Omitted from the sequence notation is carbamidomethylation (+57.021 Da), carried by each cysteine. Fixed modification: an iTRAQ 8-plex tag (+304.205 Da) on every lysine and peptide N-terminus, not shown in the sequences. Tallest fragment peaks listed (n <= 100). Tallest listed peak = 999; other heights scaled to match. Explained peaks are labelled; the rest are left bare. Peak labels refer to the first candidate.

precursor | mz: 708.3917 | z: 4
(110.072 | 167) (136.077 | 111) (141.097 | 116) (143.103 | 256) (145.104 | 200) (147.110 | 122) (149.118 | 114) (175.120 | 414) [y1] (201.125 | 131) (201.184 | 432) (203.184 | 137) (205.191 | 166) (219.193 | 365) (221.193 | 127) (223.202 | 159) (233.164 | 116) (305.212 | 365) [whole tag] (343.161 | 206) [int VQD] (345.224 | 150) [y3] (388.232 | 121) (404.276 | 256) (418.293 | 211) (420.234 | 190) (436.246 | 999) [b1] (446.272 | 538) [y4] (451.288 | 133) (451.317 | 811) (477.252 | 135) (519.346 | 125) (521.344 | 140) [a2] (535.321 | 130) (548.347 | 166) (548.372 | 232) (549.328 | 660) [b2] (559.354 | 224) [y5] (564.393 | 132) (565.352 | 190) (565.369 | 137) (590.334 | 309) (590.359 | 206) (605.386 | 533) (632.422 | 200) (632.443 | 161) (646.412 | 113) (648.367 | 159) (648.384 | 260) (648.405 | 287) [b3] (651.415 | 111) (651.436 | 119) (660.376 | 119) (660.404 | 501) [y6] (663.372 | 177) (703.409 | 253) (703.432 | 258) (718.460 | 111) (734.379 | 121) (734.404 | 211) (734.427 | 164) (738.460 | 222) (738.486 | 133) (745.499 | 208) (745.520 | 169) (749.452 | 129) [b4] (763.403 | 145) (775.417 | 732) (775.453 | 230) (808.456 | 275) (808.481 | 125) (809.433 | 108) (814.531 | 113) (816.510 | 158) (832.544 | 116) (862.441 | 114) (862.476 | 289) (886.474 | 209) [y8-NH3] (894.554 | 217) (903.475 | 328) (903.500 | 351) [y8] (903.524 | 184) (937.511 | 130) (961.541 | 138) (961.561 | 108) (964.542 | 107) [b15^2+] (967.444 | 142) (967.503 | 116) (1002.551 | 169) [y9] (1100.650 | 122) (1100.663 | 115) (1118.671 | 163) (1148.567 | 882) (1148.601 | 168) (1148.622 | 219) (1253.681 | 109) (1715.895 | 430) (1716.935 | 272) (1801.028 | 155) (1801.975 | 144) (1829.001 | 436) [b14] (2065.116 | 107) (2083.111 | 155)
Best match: MIVTPQSNRPVMGIVQDTLTAVR
Probability: 0.99
PTMs: only the fixed ones; Calculated monoisotopic mass: 2829.5512 Da; Bond coverage: 11 of 22; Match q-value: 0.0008; Organism: Felis catus

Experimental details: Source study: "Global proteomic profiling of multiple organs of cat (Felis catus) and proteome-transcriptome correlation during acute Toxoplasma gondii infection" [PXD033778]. Source organism: Felis catus. The proteins had been digested by trypsin. Source instrument: TripleTOF 5600.